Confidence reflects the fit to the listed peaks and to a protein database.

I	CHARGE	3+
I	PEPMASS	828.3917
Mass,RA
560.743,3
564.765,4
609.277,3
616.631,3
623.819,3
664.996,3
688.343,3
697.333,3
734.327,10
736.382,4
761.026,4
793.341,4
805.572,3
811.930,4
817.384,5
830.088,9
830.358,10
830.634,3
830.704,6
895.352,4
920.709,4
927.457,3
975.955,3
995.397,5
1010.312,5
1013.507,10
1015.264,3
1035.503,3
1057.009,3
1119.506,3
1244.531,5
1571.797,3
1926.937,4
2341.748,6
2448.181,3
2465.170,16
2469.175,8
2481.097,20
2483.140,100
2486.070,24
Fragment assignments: 734.33 -> y(6); 995.40 -> y(8); 1926.94 -> y(16); 623.82 -> b(10)++; 688.34 -> b(11)++; 736.38 -> b(12)-NH3++; 1571.80 -> b(13)-H2O; 2483.14 -> precursor
Leading candidate: QWIEGDKLYLELTC(cam)GDQVC(cam)R
Estimated confidence: probable
Mods: carbamidomethylation on C14 and carbamidomethylation on C19 | Chemical formula: C107H167N29O35S2 | Precursor mass error: -3.5 ppm | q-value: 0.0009 | Source protein: Retinol-binding protein 2 (RBP2, P50120) | Protein positions: 109-128

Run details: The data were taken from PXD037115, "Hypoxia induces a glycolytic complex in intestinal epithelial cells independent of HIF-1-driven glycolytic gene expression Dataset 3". The sample under study is from Homo sapiens. Enzyme: trypsin. Instrument: Q Exactive. These are deconvoluted peaks, so an ion of higher charge, the precursor included, can appear at its 1+ m/z.